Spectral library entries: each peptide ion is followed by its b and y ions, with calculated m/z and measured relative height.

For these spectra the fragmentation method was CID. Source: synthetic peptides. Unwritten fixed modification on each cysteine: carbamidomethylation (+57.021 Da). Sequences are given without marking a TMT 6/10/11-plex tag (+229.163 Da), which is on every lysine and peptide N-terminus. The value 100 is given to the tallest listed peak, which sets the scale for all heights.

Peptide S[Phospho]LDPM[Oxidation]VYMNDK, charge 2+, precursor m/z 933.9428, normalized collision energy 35
376.276 28 y1
397.169 6 b1
491.303 2 y2
499.763 1 y6²⁺
573.280 4 y7²⁺
605.346 6 y3
621.807 2 y8²⁺
625.280 61 b3
679.320 2 y9²⁺
722.332 3 b4
735.862 3 y10²⁺
736.386 9 y4
869.368 12 b5
899.449 14 y5
968.436 5 b6
998.518 4 y6
1131.500 4 b7
1242.606 100 y8
1262.540 2 b8
1357.633 5 y9
1470.717 4 y10
1491.610 9 b10

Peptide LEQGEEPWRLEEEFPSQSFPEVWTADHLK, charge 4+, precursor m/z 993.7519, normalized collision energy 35
313.713 6 y3²⁺
343.254 3 b1
371.226 2 y4²⁺
376.276 23 y1
406.745 3 y5²⁺
443.245 1 y9³⁺
457.269 6 y6²⁺
472.297 8 b2
489.360 23 y2
550.309 10 y7²⁺
600.355 8 b3
625.326 3 y14³⁺
626.419 41 y3
657.377 4 b4
664.364 1 y9²⁺
677.851 11 b9²⁺
706.700 1 y16³⁺
712.890 40 y10²⁺
734.393 5 b10²⁺
741.446 24 y4
749.714 1 y17³⁺
786.419 24 b5
798.915 31 b11²⁺
812.483 29 y5
829.941 4 y12²⁺
835.743 2 y19³⁺
863.436 33 b12²⁺
873.437 3 y20³⁺
893.970 2 y13²⁺
913.530 43 y6
915.462 32 b6
927.957 99 b13²⁺
937.486 4 y14²⁺
1001.491 100 b14²⁺
1012.515 2 b7
1050.018 9 b15²⁺
1059.547 11 y16²⁺
1062.863 11 y24³⁺
1093.534 18 b16²⁺
1099.610 43 y7
1105.877 2 y25³⁺
1124.068 3 y17²⁺
1124.884 5 y26³⁺
1157.563 29 b17²⁺
1161.883 17 b27³⁺
1167.570 3 y27³⁺
1188.589 4 y18²⁺
1198.678 13 y8
1199.577 22 b28³⁺
1201.079 34 b18²⁺
1253.110 4 y19²⁺
1274.613 78 b19²⁺
1309.652 4 y20²⁺
1323.140 1 b20²⁺
1327.721 5 y9
1354.695 1 b9
1387.703 31 y21²⁺
1424.774 38 y10
1437.195 30 b22²⁺
1530.235 9 b23²⁺
1571.842 5 y11
1580.759 3 b24²⁺
1596.822 2 b11
1616.277 1 b25²⁺
1658.312 1 y25²⁺
1658.874 3 y12
1673.791 19 b26²⁺
1725.865 1 b12
1854.907 2 b13

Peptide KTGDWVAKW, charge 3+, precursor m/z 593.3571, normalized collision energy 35
294.218 2 b1²⁺
344.742 2 b2²⁺
373.252 2 b3²⁺
430.766 100 b4²⁺
523.805 25 b5²⁺
562.355 8 y2
573.340 11 b6²⁺
608.858 10 b7²⁺
633.392 17 y3
732.461 7 y4
860.524 3 b4
918.540 27 y5

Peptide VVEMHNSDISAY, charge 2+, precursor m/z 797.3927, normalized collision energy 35
329.239 2 b1
428.307 1 b2
453.234 1 y4
470.250 9 b6²⁺
513.766 9 b7²⁺
557.350 11 b3
571.279 100 b8²⁺
627.821 48 b9²⁺
671.337 19 b10²⁺
688.390 9 b4
706.856 45 b11²⁺
769.336 5 y7
825.449 10 b5
906.395 2 y8
939.492 5 b6
1026.524 2 b7
1037.436 3 y9
1141.551 4 b8
1254.635 3 b9
1265.547 1 y11

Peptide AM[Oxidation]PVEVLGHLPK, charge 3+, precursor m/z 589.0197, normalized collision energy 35
362.239 5 y4²⁺
376.276 11 y1
390.750 3 y5²⁺
447.292 2 y6²⁺
448.243 2 b2
473.328 100 y2
496.826 4 y7²⁺
561.348 5 y8²⁺
644.364 1 b4
646.865 53 b10²⁺
723.471 2 y4
773.406 8 b5
780.493 6 y5
872.475 7 b6
985.559 7 b7
1042.580 17 b8

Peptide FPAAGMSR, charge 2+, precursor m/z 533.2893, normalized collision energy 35
175.119 5 y1
345.174 1 y7²⁺
377.239 44 b1
450.213 2 y4
474.291 1 b2
521.250 3 y5
545.328 6 b3
592.287 3 y6
616.366 8 b4
673.387 16 b5
689.340 100 y7
804.428 14 b6
891.460 10 b7

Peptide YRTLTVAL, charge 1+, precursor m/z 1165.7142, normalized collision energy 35
393.234 11 b1
549.335 24 b2
650.382 5 b3
763.466 12 b4
773.488 12 y7
864.514 17 b5
963.582 47 b6
1034.620 100 b7

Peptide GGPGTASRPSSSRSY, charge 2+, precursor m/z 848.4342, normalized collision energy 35
287.192 5 b1
344.213 10 b2
425.214 3 y3
457.256 2 b8²⁺
470.236 1 y8²⁺
498.287 8 b4
512.246 4 y4
549.270 2 y10²⁺
592.815 2 b11²⁺
599.278 16 y5
628.305 3 y12²⁺
636.331 5 b12²⁺
670.372 10 b6
676.831 11 y13²⁺
686.310 3 y6
705.342 32 y14²⁺
714.381 100 b13²⁺
757.404 44 b7
783.363 75 y7
913.505 46 b8
939.464 2 y8
1010.558 4 b9
1026.496 3 y9
1097.533 8 y10
1184.622 5 b11
1198.581 1 y11
1255.603 2 y12
1271.654 5 b12
1409.677 1 y14